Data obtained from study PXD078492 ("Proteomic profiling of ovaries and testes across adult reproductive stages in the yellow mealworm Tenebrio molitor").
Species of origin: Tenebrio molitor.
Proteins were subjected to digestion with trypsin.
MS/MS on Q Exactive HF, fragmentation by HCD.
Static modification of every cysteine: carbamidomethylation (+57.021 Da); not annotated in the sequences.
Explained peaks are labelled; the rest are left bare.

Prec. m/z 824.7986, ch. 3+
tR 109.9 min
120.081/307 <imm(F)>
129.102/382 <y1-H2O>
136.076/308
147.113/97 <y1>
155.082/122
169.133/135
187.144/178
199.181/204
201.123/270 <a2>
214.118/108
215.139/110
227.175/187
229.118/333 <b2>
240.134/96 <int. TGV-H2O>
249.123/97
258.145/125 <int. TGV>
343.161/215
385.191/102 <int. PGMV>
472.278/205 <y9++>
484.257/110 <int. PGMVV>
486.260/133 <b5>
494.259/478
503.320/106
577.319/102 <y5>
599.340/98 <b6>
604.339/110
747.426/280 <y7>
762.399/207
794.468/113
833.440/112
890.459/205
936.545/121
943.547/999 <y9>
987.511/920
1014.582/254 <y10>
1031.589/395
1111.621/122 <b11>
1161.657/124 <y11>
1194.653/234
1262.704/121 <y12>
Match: VETGVLKPGMVVTFAPVGLTTEVK 0.90
Mods: none; Chemical formula: C113H190N26O33S; Monoisotopic mass: 2471.3709 Da; Precursor error: +1.2 ppm; Intensity explained: 48%; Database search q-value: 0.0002; Source protein: Elongation factor 1-alpha (GEV33_007756, A0A8J6LAR4); Residues whose order the peaks leave open: V1-E2, T3-V5, K7-V11, P16-V17, G18-L19, T20-V23
Apparently also in the isolation window: LLEEPLVAAYGVTEPGAGSDVSGIK/3 at m/z 824.77, with b2 at 227.18, y5 at 503.32, y8 at 762.40, b7 at 794.47, y9 at 833.44, y10 at 890.46, b9 at 936.55, y11 at 987.51